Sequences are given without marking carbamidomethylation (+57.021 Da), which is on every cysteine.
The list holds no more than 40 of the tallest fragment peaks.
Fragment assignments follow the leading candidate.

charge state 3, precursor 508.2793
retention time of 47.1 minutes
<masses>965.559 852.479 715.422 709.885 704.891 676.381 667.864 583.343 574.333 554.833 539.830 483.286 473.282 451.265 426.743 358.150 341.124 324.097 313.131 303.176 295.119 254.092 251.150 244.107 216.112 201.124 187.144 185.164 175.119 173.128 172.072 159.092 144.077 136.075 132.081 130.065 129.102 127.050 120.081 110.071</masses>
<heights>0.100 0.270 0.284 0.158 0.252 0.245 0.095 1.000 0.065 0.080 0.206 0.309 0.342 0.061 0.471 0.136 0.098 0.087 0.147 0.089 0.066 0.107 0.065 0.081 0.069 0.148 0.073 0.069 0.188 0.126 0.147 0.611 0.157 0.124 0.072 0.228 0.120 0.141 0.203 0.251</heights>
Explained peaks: 175.12 (y(1) +R); 303.18 (y(2) +Q); 473.28 (y(4) +GI); 715.42 (y(5) +K[+114.0429]); 852.48 (y(6) +H); 426.74 (y(6)^2); 965.56 (y(7) +L); 483.29 (y(7)^2); 539.83 (y(8)^2 +L); 583.34 (y(9)^2 +S); 676.38 (y(10)^2 +W); 704.89 (y(11)^2 +G); 172.07 (b(2) +NG); 358.15 (b(3) +W); 574.33 (y(9)-18^2); 667.86 (y(10)-17^2); 341.12 (b(3)-17); 144.08 (a(2)); 173.13 (int SL-28); 201.12 (int SL); 216.11 (int GW-28); 244.11 (int GW); 251.15 (int LH); 451.27 (int SLLH); 110.07 (imm. H); 159.09 (imm. W)
Plausible peptides:
1. NGWSLLHK[+114.0429]GIQR - 99%
Modifications: a diglycine remnant of ubiquitin on K8 | Monoisotopic mass: 1521.8164 Da | Error: -0.2 ppm | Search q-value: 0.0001 | From protein: Rabankyrin-5 (Ankfy1, Q810B6) | Protein's organism: Mus musculus

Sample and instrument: Taxon: Mus musculus. Protease for the digest: trypsin. Setup: Q Exactive, HCD.